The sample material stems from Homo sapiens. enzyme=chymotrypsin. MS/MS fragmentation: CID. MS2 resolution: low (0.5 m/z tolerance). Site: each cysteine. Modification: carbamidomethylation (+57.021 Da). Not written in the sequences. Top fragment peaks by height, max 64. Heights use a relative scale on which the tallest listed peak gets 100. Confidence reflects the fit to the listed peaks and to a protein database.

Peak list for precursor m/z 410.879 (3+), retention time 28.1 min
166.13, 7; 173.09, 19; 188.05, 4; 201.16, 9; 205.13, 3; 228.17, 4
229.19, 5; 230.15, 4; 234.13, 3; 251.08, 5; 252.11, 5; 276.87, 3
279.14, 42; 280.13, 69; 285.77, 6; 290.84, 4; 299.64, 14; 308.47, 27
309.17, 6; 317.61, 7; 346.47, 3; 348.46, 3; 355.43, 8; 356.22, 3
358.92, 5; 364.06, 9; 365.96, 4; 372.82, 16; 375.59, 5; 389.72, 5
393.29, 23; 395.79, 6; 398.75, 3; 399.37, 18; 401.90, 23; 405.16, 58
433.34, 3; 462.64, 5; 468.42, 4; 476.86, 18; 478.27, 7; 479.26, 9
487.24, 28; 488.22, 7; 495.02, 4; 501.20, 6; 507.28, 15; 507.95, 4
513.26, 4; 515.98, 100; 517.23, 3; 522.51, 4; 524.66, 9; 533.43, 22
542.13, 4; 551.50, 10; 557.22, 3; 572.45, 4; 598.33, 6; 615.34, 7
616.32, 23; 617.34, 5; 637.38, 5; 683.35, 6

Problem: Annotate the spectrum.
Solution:
y1: 166.13
y2: 279.14
y4: 487.24
y5: 616.32
y9^2: 515.98
b2: 201.16
b5: 501.20
b6: 615.34
b7^2: 372.82
b9^2: 476.86
b10^2: 533.43
b8-H2O^2: 399.37
a2: 173.09
b6^2 or y5^2: 308.47
precursor-H2O^3: 405.16
y4 13C: 488.22
y5 13C: 617.34

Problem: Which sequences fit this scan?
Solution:
1. SIRSGNEAHLF, probability 0.99

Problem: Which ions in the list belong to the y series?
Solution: y1, y2, y4, y5 and y9.